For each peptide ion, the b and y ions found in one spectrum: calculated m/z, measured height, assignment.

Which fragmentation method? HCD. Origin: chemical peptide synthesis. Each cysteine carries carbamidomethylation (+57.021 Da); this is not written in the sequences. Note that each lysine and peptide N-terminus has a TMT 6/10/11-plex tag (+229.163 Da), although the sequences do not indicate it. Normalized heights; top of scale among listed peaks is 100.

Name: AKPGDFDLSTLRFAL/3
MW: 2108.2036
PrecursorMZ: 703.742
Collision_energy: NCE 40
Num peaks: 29
132.102 5 y1
203.139 5 y2
301.207 27 b1
329.736 32 b2²⁺
350.207 2 y3
378.263 1 b3²⁺
406.773 5 b4²⁺
464.287 99 b5²⁺
506.309 7 y4
537.821 8 b6²⁺
595.335 100 b7²⁺
619.393 6 y5
649.343 1 y11²⁺
651.877 18 b8²⁺
658.465 8 b2
695.393 17 b9²⁺
720.440 5 y6
745.916 8 b10²⁺
802.458 5 b11²⁺
807.472 22 y7
905.009 4 y14²⁺
920.556 44 y8
927.566 2 b5
1035.583 9 y9
1182.652 21 y10
1189.662 2 b7
1297.679 3 y11
1354.700 3 y12
1451.753 18 y13

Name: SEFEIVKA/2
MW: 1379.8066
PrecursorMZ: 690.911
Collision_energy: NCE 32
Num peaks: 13
317.202 32 b1
446.245 61 b2
447.313 55 y2
546.381 47 y3
593.313 23 b3
646.387 100 b7²⁺
659.465 36 y4
722.356 65 b4
788.508 21 y5
835.440 39 b5
934.508 31 b6
935.576 34 y6
1064.619 13 y7

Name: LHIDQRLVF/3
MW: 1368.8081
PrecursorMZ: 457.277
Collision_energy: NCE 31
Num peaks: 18
166.086 19 y1
240.660 22 b2²⁺
265.155 1 y2
297.202 2 b3²⁺
343.254 39 b1
354.716 17 b4²⁺
418.745 2 b5²⁺
480.313 100 b2
496.796 35 b6²⁺
514.288 4 y8²⁺
534.340 5 y4
553.338 22 b7²⁺
593.397 2 b3
602.872 17 b8²⁺
662.398 53 y5
708.424 14 b4
777.425 69 y6
890.509 16 y7

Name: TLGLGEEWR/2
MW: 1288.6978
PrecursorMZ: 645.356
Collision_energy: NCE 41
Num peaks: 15
175.119 81 y1
331.218 49 b1
361.198 100 y2
444.302 22 b2
490.241 19 y3
501.323 50 b3
614.407 28 b4
619.283 3 y4
671.429 36 b5
676.305 10 y5
789.389 5 y6
800.472 46 b6
846.410 21 y7
929.514 27 b7
959.495 20 y8

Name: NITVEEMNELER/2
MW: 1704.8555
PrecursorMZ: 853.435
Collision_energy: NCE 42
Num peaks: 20
175.119 76 y1
304.162 8 y2
344.213 100 b1
417.246 21 y3
457.297 34 b2
546.288 7 y4
558.345 39 b3
657.413 23 b4
660.331 5 y5
786.456 23 b5
791.372 16 y6
915.498 26 b6
920.414 9 y7
1046.539 5 b7
1049.457 6 y8
1148.525 5 y9
1160.582 4 b8
1249.573 8 y10
1289.625 2 b9
1362.657 5 y11

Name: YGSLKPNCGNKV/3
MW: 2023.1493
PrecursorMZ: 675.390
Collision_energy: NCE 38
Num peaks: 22
393.234 32 b1
450.255 10 b2
475.344 16 y2
504.318 100 b5²⁺
509.271 12 y7²⁺
537.287 20 b3
552.845 2 b6²⁺
589.387 11 y3
609.866 21 b7²⁺
646.409 24 y4
650.371 22 b4
687.900 18 y8²⁺
689.881 10 b8²⁺
718.392 5 b9²⁺
744.442 8 y9²⁺
775.414 7 b10²⁺
787.958 7 y10²⁺
806.439 19 y5
816.469 34 y11²⁺
920.482 8 y6
1007.629 14 b5
1017.535 76 y7

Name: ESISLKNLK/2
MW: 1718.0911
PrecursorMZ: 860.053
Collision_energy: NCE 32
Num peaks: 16
359.213 29 b1
376.276 100 y1
446.245 28 b2
489.360 39 y2
559.329 27 b3
580.892 22 y6²⁺
603.403 30 y3
646.361 20 b4
672.419 32 b8²⁺
680.950 45 y8²⁺
759.445 20 b5
960.661 20 y4
1116.703 28 b6
1160.777 22 y6
1230.746 15 b7
1360.893 18 y8

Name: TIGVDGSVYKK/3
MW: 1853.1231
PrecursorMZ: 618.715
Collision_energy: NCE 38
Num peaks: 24
331.218 42 b1
367.270 6 y2²⁺
376.276 44 y1
444.302 18 b2
448.802 26 y3²⁺
498.336 5 y4²⁺
501.323 18 b3
541.852 6 y5²⁺
570.363 100 y6²⁺
600.392 18 b4
627.877 21 y7²⁺
677.411 6 y8²⁺
705.922 41 y9²⁺
715.419 50 b5
733.534 12 y2
739.935 11 b10²⁺
762.464 38 y10²⁺
772.440 12 b6
859.472 16 b7
896.597 12 y3
958.541 6 b8
1121.604 5 b9
1139.719 5 y6
1254.746 13 y7

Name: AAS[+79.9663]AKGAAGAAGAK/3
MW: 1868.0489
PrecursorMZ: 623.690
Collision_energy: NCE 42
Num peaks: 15
301.207 88 b1
372.244 54 b2
376.276 100 y1
447.313 29 y2
504.334 78 y3
512.783 4 b6²⁺
548.302 8 b7²⁺
575.371 57 y4
630.395 16 y10²⁺
646.409 30 y5
665.914 34 y11²⁺
703.430 63 y6
774.467 34 y7
845.504 19 y8
902.526 40 y9

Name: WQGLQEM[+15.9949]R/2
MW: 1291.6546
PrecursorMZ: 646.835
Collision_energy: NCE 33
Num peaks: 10
175.119 78 y1
322.154 28 y2
416.250 80 b1
544.308 62 b2
601.330 80 b3
714.414 70 b4
749.361 16 y6
842.472 69 b5
877.420 19 y7
971.515 100 b6

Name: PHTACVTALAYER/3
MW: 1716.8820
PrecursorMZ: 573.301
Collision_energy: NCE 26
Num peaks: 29
175.119 6 y1
232.645 5 b2²⁺
283.168 19 b3²⁺
304.162 3 y2
318.687 26 b4²⁺
326.177 4 y5²⁺
398.702 100 b5²⁺
412.219 4 y7²⁺
448.237 37 b6²⁺
461.753 1 y8²⁺
464.282 12 b2
467.225 19 y3
498.760 34 b7²⁺
534.279 35 b8²⁺
538.262 48 y4
541.769 4 y9²⁺
565.330 6 b3
590.821 10 b9²⁺
626.339 4 b10²⁺
636.367 14 b4
651.346 40 y5
722.383 35 y6
796.397 9 b5
823.431 53 y7
895.466 5 b6
922.499 11 y8
1067.551 2 b8
1082.530 9 y9
1153.567 2 y10

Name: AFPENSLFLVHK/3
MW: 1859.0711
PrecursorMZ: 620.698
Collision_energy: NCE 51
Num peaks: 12
257.171 16 y2²⁺
301.207 54 b1
376.276 52 y1
448.276 100 b2
513.335 29 y2
545.328 3 b3
612.403 7 y3
674.371 36 b4
725.487 2 y4
788.414 21 b5
875.446 16 b6
988.530 2 b7

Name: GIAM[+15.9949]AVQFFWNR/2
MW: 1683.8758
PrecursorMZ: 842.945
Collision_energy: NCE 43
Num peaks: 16
175.119 60 y1
287.192 100 b1
289.162 17 y2
400.276 68 b2
471.313 58 b3
475.241 19 y3
618.348 10 b4
622.310 13 y4
689.385 18 b5
769.378 12 y5
788.454 9 b6
897.437 11 y6
916.512 8 b7
996.505 12 y7
1063.581 3 b8
1067.542 24 y8

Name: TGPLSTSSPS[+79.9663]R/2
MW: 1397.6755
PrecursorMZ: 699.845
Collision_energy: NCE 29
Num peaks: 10
331.218 73 b1
388.239 31 b2
439.170 15 y3
526.202 8 y4
598.376 31 b4
685.408 22 b5
786.456 21 b6
873.488 31 b7
960.520 100 b8
1068.472 11 y10